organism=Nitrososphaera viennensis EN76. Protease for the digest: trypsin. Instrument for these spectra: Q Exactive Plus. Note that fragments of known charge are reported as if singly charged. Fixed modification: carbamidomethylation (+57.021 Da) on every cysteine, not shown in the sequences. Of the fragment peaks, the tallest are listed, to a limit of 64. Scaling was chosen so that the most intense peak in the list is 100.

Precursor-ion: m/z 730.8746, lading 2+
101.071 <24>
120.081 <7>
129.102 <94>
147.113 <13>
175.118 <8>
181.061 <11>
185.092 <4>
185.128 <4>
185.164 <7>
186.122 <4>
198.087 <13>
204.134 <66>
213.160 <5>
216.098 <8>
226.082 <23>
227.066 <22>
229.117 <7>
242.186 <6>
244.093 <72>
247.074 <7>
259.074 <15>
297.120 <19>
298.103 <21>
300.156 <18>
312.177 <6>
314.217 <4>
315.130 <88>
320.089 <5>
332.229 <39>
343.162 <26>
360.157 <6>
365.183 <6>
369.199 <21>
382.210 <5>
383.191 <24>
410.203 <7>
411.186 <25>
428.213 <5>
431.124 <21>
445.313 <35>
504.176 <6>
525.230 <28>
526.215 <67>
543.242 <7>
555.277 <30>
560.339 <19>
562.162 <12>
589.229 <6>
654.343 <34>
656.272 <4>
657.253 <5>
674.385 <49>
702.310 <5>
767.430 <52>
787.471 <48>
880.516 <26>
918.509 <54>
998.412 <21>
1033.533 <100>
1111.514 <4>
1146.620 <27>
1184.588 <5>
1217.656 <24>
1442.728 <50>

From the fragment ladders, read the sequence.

Precursor at m/z 730.8746 and 2+, hence neutral mass 1459.735 Da.

y series, C-terminal end first, starting from the mass of water plus a proton (19.018):
y1 147.113: +128.095 = K
y2 204.134: +57.021 = G
y3 332.229: +128.095 = K
y4 445.313: +113.084 = L/I
y5 560.339: +115.026 = D
y6 674.385: +114.046 = N
y7 787.471: +113.086 = L/I
y8 918.509: +131.038 = M
y9 1033.533: +115.024 = D
y10 1146.620: +113.087 = L/I
y11 1217.656: +71.036 = A
Gap between the last y ion and the whole peptide (MH+): 243.09 = maybe D + Q, or E + N, or G + W; order not shown

b series, read from the N-terminus, beginning at a proton (1.007):
b2 244.093: +243.086 = maybe D + Q, or E + N, or G + W; order not shown
b3 315.130: +71.037 = A
b4 428.213: +113.083 = L/I
b5 543.242: +115.029 = D

Sequence with mass gaps: [gap 243.086]ALDMLNDLKGK. Each L may be isoleucine.

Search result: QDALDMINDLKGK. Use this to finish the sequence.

243.086: QD, 243.086 by calculation
Calculated mass 1459.734 Da; observed 1459.735 Da.

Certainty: very high
Interpreted peaks:
| m/z | ion |
|---|---|
| 101.071 | a_1 |
| 129.102 | y_1-H2O |
| 147.113 | y_1 |
| 185.128 | int AL |
| 186.122 | y_2-H2O |
| 204.134 | y_2 |
| 216.098 | a_2 |
| 226.082 | b_2-H2O |
| 227.066 | b_2-NH3 |
| 229.117 | int LD |
| 242.186 | int LK |
| 244.093 | b_2 |
| 247.074 | int DM |
| 297.120 | b_3-H2O |
| 298.103 | b_3-NH3 |
| 300.156 | int DAL |
| 314.217 | y_3-H2O |
| 315.130 | b_3 |
| 332.229 | y_3 |
| 343.162 | int IND |
| 360.157 | int LDM |
| 410.203 | b_4-H2O |
| 411.186 | b_4-NH3 |
| 428.213 | b_4 |
| 445.313 | y_4 |
| 525.230 | b_5-H2O |
| 526.215 | b_5-NH3 |
| 543.242 | b_5 |
| 560.339 | y_5 |
| 656.272 | b_6-H2O |
| 657.253 | b_6-NH3 |
| 674.385 | y_6 |
| 787.471 | y_7 |
| 918.509 | y_8 |
| 1033.533 | y_9 |
| 1111.514 | b_10-H2O |
| 1146.620 | y_10 |
| 1217.656 | y_11 |